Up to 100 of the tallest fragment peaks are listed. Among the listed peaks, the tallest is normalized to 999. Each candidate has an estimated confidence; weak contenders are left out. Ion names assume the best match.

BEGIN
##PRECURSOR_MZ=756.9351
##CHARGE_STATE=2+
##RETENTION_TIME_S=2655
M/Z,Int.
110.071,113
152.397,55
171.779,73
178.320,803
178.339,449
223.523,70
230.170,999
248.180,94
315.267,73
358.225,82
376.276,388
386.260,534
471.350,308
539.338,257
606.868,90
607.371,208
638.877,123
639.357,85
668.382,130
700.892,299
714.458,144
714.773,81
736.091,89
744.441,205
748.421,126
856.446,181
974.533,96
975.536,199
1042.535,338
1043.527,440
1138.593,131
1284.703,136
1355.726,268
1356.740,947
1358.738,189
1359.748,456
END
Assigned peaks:
| m/z | ion |
|---|---|
| 230.170 | intact tag |
| 376.276 | y1 |
| 471.350 | b2 |
| 539.338 | y2 |
| 668.382 | y3 |
| 714.458 | b4 |
| 748.421 | parent-NH3^2 |
| 856.446 | y5 |
| 974.533 | b6 |
| 1042.535 | y6 |
ID: LK(tmt)WGMEYK(tmt) (99%)
Chemical formula: C66[13C]8H115N13[15N]2O16S
Monoisotopic mass: 1511.8576 Da
Backbone bonds with an ion: 6 of 7
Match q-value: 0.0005
From protein: Small nuclear ribonucleoprotein F (SNRPF, P62306)
Position in protein: 23-30
Protein's organism: Homo sapiens
Neutral mass: 1511.856 Da

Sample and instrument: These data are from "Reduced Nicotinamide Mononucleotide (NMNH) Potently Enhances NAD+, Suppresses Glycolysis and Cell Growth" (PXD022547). Species sampled: Homo sapiens. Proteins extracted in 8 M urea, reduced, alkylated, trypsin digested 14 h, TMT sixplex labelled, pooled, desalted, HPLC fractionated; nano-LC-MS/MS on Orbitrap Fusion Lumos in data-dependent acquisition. Sample conditions: material: cultured cells. Protein digestion was performed with trypsin. MS/MS on Orbitrap Fusion Lumos, fragmentation by HCD.